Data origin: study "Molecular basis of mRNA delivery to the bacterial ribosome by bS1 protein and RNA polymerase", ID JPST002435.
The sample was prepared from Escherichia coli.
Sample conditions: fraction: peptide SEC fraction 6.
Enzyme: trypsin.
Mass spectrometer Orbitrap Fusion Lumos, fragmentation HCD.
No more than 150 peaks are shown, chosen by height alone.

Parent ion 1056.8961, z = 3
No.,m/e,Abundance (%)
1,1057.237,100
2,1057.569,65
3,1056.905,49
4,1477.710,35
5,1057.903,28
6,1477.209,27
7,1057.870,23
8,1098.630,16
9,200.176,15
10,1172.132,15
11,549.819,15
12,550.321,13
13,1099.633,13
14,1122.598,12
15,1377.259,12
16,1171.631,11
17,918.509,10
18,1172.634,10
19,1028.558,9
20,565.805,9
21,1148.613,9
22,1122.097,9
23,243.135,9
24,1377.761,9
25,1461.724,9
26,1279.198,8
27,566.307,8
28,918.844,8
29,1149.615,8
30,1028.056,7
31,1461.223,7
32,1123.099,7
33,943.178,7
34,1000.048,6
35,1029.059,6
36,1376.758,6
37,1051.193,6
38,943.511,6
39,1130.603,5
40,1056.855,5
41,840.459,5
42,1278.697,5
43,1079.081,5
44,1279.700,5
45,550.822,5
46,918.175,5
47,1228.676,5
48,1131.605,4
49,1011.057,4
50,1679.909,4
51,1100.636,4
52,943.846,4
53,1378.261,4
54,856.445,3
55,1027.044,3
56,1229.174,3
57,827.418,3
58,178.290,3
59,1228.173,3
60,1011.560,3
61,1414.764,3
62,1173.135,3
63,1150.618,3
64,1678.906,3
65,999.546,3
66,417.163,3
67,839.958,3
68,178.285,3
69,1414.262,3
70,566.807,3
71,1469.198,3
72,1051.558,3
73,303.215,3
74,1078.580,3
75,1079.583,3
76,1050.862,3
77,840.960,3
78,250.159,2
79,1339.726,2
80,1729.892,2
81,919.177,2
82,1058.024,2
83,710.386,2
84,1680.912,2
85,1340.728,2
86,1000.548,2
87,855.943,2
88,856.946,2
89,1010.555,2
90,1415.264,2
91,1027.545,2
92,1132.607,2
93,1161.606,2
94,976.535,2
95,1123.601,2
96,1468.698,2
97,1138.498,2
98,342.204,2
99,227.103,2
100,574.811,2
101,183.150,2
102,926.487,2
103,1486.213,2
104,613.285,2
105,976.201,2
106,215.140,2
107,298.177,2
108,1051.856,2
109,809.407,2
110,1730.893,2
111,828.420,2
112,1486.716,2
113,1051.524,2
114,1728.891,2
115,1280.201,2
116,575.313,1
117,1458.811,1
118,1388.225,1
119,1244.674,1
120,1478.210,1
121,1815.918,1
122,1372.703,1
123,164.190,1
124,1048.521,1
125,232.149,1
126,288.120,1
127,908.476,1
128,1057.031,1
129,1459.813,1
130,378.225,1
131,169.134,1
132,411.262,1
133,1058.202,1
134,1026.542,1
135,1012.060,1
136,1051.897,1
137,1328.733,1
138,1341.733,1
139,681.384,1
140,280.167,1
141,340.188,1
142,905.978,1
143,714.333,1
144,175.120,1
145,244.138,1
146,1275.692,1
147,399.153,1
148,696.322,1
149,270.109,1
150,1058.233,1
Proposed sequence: ESAEPVTIVSTGPQTNVALLLNSHPELHSK, 0.90
PTMs: none
Molecular formula: C138H226N38O47
Calculated mass: 3167.6463 Da
Cleavages seen: 13 of 29
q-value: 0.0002
Protein's organism: Escherichia coli
Neutral mass: 3167.666 Da
Marked peaks: y22²⁺ 13C = 1172.13 | y21²⁺ 13C = 1122.60 | y26²⁺ 13C = 1377.26 | y22²⁺ = 1171.63 | y22²⁺ 13C2 = 1172.63 | y19²⁺ 13C = 1028.56 | y21²⁺ = 1122.10 | y26²⁺ 13C2 = 1377.76 | y24²⁺ 13C = 1279.20 | y19²⁺ = 1028.06 | y21²⁺ 13C2 = 1123.10 | y18²⁺ 13C = 1000.05 | y19²⁺ 13C2 = 1029.06 | y26²⁺ = 1376.76 | y24²⁺ = 1278.70 | y20²⁺ 13C = 1079.08 | y24²⁺ 13C2 = 1279.70 | y23²⁺ 13C = 1228.68 | y26²⁺ 13C3 = 1378.26 | y23²⁺ 13C2 = 1229.17 | b8 = 827.42 | y23²⁺ = 1228.17 | y22²⁺ 13C3 = 1173.14 | y18²⁺ = 999.55 | b4 = 417.16 | y20²⁺ = 1078.58 | y20²⁺ 13C2 = 1079.58 | y6 = 710.39 | y18²⁺ 13C2 = 1000.55 | y10 = 1161.61 | y21²⁺ 13C3 = 1123.60 | b9 = 926.49 | b6 = 613.29 | internal PVT = 298.18 | b8-H2O = 809.41 | b8 13C = 828.42 | y24²⁺ 13C3 = 1280.20 | y13 = 1458.81 | y9 = 1048.52 | b3 = 288.12 | b9-H2O = 908.48 | y13 13C = 1459.81 | internal PVTI = 411.26 | internal PVT-H2O = 280.17 | internal PEL = 340.19 | b7 = 714.33 | b4-H2O = 399.15 | b7-H2O = 696.32 | b3-H2O = 270.11